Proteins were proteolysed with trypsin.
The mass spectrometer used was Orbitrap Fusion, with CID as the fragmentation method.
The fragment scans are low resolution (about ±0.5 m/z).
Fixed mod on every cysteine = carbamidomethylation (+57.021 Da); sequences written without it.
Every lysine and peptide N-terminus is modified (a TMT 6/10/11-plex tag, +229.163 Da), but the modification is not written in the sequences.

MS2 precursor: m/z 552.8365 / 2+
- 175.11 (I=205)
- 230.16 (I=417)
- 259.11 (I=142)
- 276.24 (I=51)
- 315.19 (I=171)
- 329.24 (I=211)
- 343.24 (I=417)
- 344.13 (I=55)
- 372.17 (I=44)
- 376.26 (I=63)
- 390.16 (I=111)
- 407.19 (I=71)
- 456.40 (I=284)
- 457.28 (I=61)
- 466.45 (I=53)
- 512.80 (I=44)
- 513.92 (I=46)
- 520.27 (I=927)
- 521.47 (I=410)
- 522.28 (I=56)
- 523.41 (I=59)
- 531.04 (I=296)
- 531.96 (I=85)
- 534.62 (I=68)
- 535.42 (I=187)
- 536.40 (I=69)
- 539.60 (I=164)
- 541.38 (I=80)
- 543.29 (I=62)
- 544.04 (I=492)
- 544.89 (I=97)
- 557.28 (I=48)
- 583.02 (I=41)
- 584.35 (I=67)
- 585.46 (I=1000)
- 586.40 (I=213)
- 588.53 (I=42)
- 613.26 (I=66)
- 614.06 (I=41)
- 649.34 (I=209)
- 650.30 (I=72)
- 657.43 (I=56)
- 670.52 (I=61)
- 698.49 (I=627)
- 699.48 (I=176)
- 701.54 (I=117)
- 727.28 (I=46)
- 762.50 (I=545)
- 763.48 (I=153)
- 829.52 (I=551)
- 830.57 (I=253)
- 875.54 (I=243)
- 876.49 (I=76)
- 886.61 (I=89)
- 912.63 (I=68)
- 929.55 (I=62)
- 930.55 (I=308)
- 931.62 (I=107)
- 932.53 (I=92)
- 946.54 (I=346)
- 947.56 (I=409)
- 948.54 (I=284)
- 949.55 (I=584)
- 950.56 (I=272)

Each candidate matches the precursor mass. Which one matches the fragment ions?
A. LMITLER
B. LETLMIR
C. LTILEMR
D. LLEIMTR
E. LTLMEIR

Result: D, LLEIMTR. The matched b and y ions number 4 for A, 5 for B, 6 for C, 12 for D and 5 for E.

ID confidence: very strong
Fragment ions: y1 (175.11), y2-NH3 (259.11), y2 (276.24), a1 (315.19), b1 (343.24), y3-NH3 (390.16), y3 (407.19), b2 (456.40), b2 isotope (457.28), y4 (520.27), prec-H2O^2 (544.04), b3 (585.46), b3 isotope (586.40), y5 (649.34), y5 isotope (650.30), a4 (670.52), b4 (698.49), b4 isotope (699.48), y6 (762.50), y6 isotope (763.48), b5 (829.52), b5 isotope (830.57), b6-H2O (912.63), b6 (930.55), b6 isotope (931.62)